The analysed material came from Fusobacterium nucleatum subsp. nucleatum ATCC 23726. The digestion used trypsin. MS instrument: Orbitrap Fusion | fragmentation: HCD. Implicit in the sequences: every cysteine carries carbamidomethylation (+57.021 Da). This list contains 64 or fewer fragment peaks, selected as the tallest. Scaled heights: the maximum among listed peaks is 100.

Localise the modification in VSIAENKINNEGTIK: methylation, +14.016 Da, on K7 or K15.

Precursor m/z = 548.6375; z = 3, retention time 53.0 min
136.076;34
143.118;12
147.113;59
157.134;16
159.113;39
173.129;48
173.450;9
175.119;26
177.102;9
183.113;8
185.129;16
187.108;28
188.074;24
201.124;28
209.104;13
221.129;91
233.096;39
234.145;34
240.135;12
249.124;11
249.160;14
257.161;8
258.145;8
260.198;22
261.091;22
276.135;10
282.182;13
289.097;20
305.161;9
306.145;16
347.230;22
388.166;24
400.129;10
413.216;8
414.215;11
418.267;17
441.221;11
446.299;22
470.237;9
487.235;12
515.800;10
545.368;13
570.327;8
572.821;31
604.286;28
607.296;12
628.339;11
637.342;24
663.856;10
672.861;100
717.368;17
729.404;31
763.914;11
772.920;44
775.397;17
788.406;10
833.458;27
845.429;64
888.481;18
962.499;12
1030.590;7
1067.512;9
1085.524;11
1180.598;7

Placement on K7 fits y1 at 147.113, y2 at 260.198 and y8 at 888.481; placement on K15 does not. It sits on K7: VSIAENK[Methyl]INNEGTIK.

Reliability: 90%
Matched peaks:
147.113	y1
159.113	a2
187.108	b2
201.124	y4-NH3^2
260.198	y2
282.182	b3-H2O
418.267	y4
515.800	y9^2
572.821	y10^2
628.339	y11-H2O^2
637.342	y11^2
663.856	y12-H2O^2
672.861	y12^2
729.404	y13^2
763.914	y14-H2O^2
772.920	y14^2
775.397	y7
888.481	y8
1030.590	y9